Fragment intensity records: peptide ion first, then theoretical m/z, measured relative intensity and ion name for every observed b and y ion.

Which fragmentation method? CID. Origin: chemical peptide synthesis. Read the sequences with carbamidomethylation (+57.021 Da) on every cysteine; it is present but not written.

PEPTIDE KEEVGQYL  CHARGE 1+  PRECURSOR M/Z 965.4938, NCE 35
295.165 / 7 [y2]
387.187 / 42 [b3]
423.224 / 13 [y3]
480.245 / 26 [y4]
486.256 / 159 [b4]
543.277 / 114 [b5]
579.314 / 100 [y5]
671.336 / 462 [b6]
708.356 / 73 [y6]
834.399 / 1000 [b7]
837.399 / 87 [y7]

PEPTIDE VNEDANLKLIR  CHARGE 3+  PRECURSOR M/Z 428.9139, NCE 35
175.119 / 6 [y1]
201.147 / 2 [y3++]
214.119 / 121 [b2]
265.195 / 5 [y4++]
288.203 / 9 [y2]
321.737 / 9 [y5++]
343.161 / 25 [b3]
378.758 / 13 [y6++]
401.287 / 26 [y3]
414.277 / 221 [y7++]
458.188 / 16 [b4]
471.790 / 182 [y8++]
499.269 / 1 [b9++]
529.225 / 5 [b5]
529.382 / 5 [y4]
536.311 / 1000 [y9++]
593.333 / 423 [y10++]
642.466 / 3 [y5]
643.268 / 1 [b6]
756.352 / 1 [b7]
756.509 / 1 [y6]
827.546 / 1 [y7]
942.573 / 1 [y8]

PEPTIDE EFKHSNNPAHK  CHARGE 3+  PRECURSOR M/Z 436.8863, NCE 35
147.113 / 181 [y1]
203.110 / 22 [b3++]
226.634 / 144 [y4++]
277.118 / 78 [b2]
283.656 / 186 [y5++]
315.156 / 52 [b5++]
355.209 / 80 [y3]
372.177 / 267 [b6++]
384.193 / 238 [y7++]
405.213 / 283 [b3]
429.199 / 385 [b7++]
452.262 / 430 [y4]
477.725 / 129 [b8++]
513.244 / 108 [b9++]
542.272 / 49 [b4]
566.305 / 170 [y5]
581.773 / 1000 [b10++]
590.305 / 493 [y10++]
629.304 / 12 [b5]
680.347 / 29 [y6]
743.347 / 42 [b6]
767.379 / 5 [y7]
857.390 / 5 [b7]

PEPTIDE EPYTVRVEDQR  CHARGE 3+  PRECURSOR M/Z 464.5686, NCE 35
175.119 / 15 [y1]
227.103 / 1 [b2]
274.127 / 7 [y4++]
303.178 / 84 [y2]
390.166 / 13 [b3]
401.712 / 1000 [y6++]
418.204 / 70 [y3]
423.229 / 3 [b7++]
451.246 / 400 [y7++]
487.751 / 3 [b8++]
491.214 / 1 [b4]
501.770 / 340 [y8++]
545.264 / 64 [b9++]
547.247 / 97 [y4]
583.302 / 202 [y9++]
609.293 / 15 [b10++]
631.828 / 7 [y10++]
646.315 / 54 [y5]
746.383 / 5 [b6]

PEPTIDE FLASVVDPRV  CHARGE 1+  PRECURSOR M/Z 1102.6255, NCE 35
332.197 / 1 [b3]
371.240 / 1000 [y3]
419.229 / 1 [b4]
486.267 / 2 [y4]
518.297 / 2 [b5]
585.336 / 1 [y5]
617.366 / 2 [b6]
684.404 / 2 [y6]
732.393 / 7 [b7]
771.436 / 3 [y7]
829.445 / 1 [b8]
842.473 / 6 [y8]
955.557 / 2 [y9]
985.547 / 26 [b9]

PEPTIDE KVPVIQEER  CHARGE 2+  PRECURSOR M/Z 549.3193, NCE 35
175.119 / 8 [y1]
228.171 / 95 [b2]
269.192 / 2 [b5++]
304.162 / 75 [y2]
325.223 / 3 [b3]
333.221 / 1 [b6++]
337.677 / 2 [y5++]
387.211 / 1 [y6++]
397.742 / 1 [b7++]
424.292 / 8 [b4]
433.204 / 8 [y3]
435.738 / 440 [y7++]
462.263 / 1 [b8++]
485.272 / 241 [y8++]
537.376 / 11 [b5]
561.263 / 23 [y4]
665.434 / 5 [b6]
674.347 / 58 [y5]
773.415 / 20 [y6]
794.477 / 57 [b7]
870.468 / 1000 [y7]
923.520 / 12 [b8]
969.536 / 82 [y8]

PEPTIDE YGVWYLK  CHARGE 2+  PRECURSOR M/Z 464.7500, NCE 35
147.113 / 71 [y1]
221.092 / 430 [b2]
260.197 / 166 [y2]
305.173 / 4 [y4++]
320.160 / 192 [b3]
354.708 / 104 [y5++]
423.260 / 172 [y3]
506.240 / 65 [b4]
609.340 / 1000 [y4]
669.303 / 93 [b5]
708.408 / 666 [y5]
765.429 / 569 [y6]
782.387 / 181 [b6]

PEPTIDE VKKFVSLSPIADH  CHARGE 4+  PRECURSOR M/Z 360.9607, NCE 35
136.055 / 1 [y2++]
156.077 / 25 [y1]
168.450 / 1 [b4+++]
171.574 / 9 [y3++]
201.472 / 4 [b5+++]
228.116 / 7 [y4++]
228.171 / 7 [b2]
230.483 / 1 [b6+++]
252.171 / 1 [b4++]
268.178 / 1 [b7+++]
271.104 / 18 [y2]
276.642 / 147 [y5++]
297.188 / 10 [b8+++]
301.705 / 7 [b5++]
320.158 / 351 [y6++]
329.539 / 73 [b9+++]
342.141 / 598 [y3]
345.221 / 5 [b6++]
356.266 / 1 [b3]
367.234 / 49 [b10+++]
376.701 / 1 [y7++]
401.763 / 31 [b7++]
405.224 / 2 [y11+++]
420.217 / 11 [y8++]
429.255 / 3 [b12+++]
445.279 / 330 [b8++]
447.922 / 3 [y12+++]
455.225 / 57 [y4]
493.805 / 1000 [b9++]
503.334 / 17 [b4]
543.285 / 1 [y10++]
550.347 / 41 [b10++]
552.278 / 13 [y5]
585.866 / 1 [b11++]
602.402 / 1 [b5]
607.332 / 1 [y11++]
639.310 / 1 [y6]
643.379 / 1 [b12++]
671.380 / 1 [y12++]
689.434 / 6 [b6]
752.394 / 1 [y7]
802.519 / 1 [b7]
889.551 / 1 [b8]

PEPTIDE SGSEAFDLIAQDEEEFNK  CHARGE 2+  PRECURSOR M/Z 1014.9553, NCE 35
361.135 / 7 [b4]
408.224 / 50 [y3]
432.173 / 11 [b5]
537.267 / 55 [y4]
555.241 / 6 [y9++]
579.241 / 19 [b6]
666.309 / 63 [y5]
668.325 / 5 [y11++]
694.268 / 66 [b7]
725.838 / 1 [y12++]
795.352 / 67 [y6]
799.373 / 6 [y13++]
807.352 / 158 [b8]
834.891 / 7 [y14++]
899.413 / 21 [y15++]
910.379 / 246 [y7]
920.436 / 353 [b9]
942.929 / 15 [y16++]
991.473 / 165 [b10]
1038.438 / 227 [y8]
1109.475 / 1000 [y9]
1119.532 / 88 [b11]
1222.559 / 284 [y10]
1234.559 / 40 [b12]
1335.643 / 119 [y11]
1363.601 / 36 [b13]
1450.670 / 145 [y12]
1492.644 / 41 [b14]
1597.738 / 94 [y13]
1621.686 / 63 [b15]
1668.775 / 32 [y14]
1768.755 / 44 [b16]
1797.818 / 1 [y15]
1882.798 / 22 [b17]
1884.850 / 5 [y16]

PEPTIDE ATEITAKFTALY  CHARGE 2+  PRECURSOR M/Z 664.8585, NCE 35
295.165 / 200 [y2]
302.135 / 62 [b3]
358.203 / 9 [b7++]
366.202 / 73 [y3]
407.229 / 10 [y7++]
415.219 / 104 [b4]
431.737 / 3 [b8++]
467.250 / 37 [y4]
482.261 / 16 [b9++]
514.295 / 4 [y9++]
516.266 / 120 [b5]
517.779 / 256 [b10++]
574.322 / 1000 [b11++]
578.816 / 48 [y10++]
587.304 / 161 [b6]
614.318 / 77 [y5]
629.340 / 15 [y11++]
715.398 / 60 [b7]
742.413 / 145 [y6]
813.451 / 180 [y7]
862.467 / 67 [b8]
914.498 / 287 [y8]
963.515 / 226 [b9]
1027.582 / 74 [y9]
1034.552 / 583 [b10]
1147.636 / 317 [b11]
1156.625 / 17 [y10]
1257.672 / 1 [y11]

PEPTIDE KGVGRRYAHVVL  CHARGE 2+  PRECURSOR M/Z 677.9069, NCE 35
231.170 / 13 [y2]
285.192 / 5 [b3]
330.239 / 2 [y3]
342.214 / 10 [b4]
351.203 / 6 [y6++]
409.243 / 5 [b7++]
429.253 / 3 [y7++]
467.298 / 104 [y4]
498.315 / 111 [b5]
507.304 / 42 [y8++]
513.291 / 223 [b9++]
535.815 / 24 [y9++]
538.335 / 29 [y5]
562.825 / 632 [b10++]
585.349 / 57 [y10++]
612.360 / 1000 [b11++]
654.416 / 168 [b6]
701.398 / 37 [y6]
817.479 / 44 [b7]
857.499 / 103 [y7]
888.516 / 86 [b8]
1013.600 / 3 [y8]
1025.575 / 16 [b9]
1070.622 / 8 [y9]
1124.644 / 4 [b10]
1226.712 / 13 [y11]

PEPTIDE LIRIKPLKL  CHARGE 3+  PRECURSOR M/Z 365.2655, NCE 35
132.102 / 88 [y1]
187.144 / 5 [y3++]
192.142 / 6 [b3++]
227.175 / 84 [b2]
235.670 / 230 [y4++]
260.197 / 66 [y2]
299.718 / 93 [y5++]
312.731 / 170 [b5++]
356.260 / 202 [y6++]
373.281 / 27 [y3]
383.277 / 68 [b3]
417.800 / 51 [b7++]
434.311 / 160 [y7++]
470.334 / 407 [y4]
481.847 / 801 [b8++]
490.853 / 1000 [y8++]
496.361 / 110 [b4]
598.429 / 98 [y5]
624.456 / 126 [b5]
711.513 / 1 [y6]
721.508 / 5 [b6]
834.592 / 31 [b7]

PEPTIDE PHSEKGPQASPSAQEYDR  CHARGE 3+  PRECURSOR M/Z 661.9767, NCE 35
226.100 / 15 [b4++]
227.108 / 5 [y3++]
235.119 / 378 [b2]
290.146 / 18 [y2]
290.148 / 18 [b5++]
291.630 / 4 [y4++]
318.659 / 6 [b6++]
322.151 / 12 [b3]
355.659 / 6 [y5++]
367.185 / 8 [b7++]
391.177 / 7 [y6++]
431.214 / 34 [b8++]
434.693 / 15 [y7++]
451.194 / 34 [b4]
453.209 / 116 [y3]
466.733 / 91 [b9++]
483.220 / 552 [y8++]
510.249 / 353 [b10++]
526.736 / 76 [y9++]
558.775 / 53 [b11++]
562.254 / 30 [y10++]
579.289 / 57 [b5]
582.252 / 87 [y4]
602.291 / 34 [b12++]
626.284 / 60 [y11++]
636.310 / 69 [b6]
637.810 / 106 [b13++]
674.810 / 28 [y12++]
701.839 / 62 [b14++]
703.321 / 82 [y13++]
710.310 / 105 [y5]
733.363 / 13 [b7]
766.360 / 90 [b15++]
767.368 / 159 [y14++]
781.348 / 116 [y6]
831.890 / 119 [y15++]
847.892 / 36 [b16++]
861.421 / 41 [b8]
868.380 / 165 [y7]
905.406 / 180 [b17++]
932.458 / 90 [b9]
943.935 / 213 [y17++]
965.432 / 1000 [y8]
1019.490 / 162 [b10]
1052.464 / 217 [y9]
1116.543 / 3 [b11]
1123.501 / 103 [y10]
1203.575 / 2 [b12]
1251.560 / 4 [y11]
1274.612 / 2 [b13]
1348.613 / 14 [y12]
1405.634 / 25 [y13]
1533.729 / 1 [y14]